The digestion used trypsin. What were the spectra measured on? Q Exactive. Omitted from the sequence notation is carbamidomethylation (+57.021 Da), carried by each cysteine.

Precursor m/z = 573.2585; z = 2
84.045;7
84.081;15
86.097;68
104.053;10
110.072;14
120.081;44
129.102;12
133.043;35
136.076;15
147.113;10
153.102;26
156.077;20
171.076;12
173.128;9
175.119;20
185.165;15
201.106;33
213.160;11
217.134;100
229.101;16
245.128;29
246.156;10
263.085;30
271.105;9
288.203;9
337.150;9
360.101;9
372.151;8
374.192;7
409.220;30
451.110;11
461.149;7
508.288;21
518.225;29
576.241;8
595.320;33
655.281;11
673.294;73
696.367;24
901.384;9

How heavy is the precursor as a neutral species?
Result 1144.502 Da; calc: (m/z − 1.00728) × 2.

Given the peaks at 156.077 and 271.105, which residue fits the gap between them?
The observed gap, 115.028, agrees with the residue mass of aspartate (D), 115.027.

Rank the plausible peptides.
PFPMPGFTDH [high]

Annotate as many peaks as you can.
immonium M: 104.053
immonium H: 110.072
immonium F: 120.081
y1: 156.077
a2: 217.134
b2: 245.128
y2: 271.105
y6(2+): 337.150
y3: 372.151
int(PGFTD): 518.225
y5: 576.241
y6-H2O: 655.281
y6: 673.294
y8: 901.384

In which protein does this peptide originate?
glycine hydroxymethyltransferase (LOC127377667, A0A8C4H5R4), residues 524 to 533.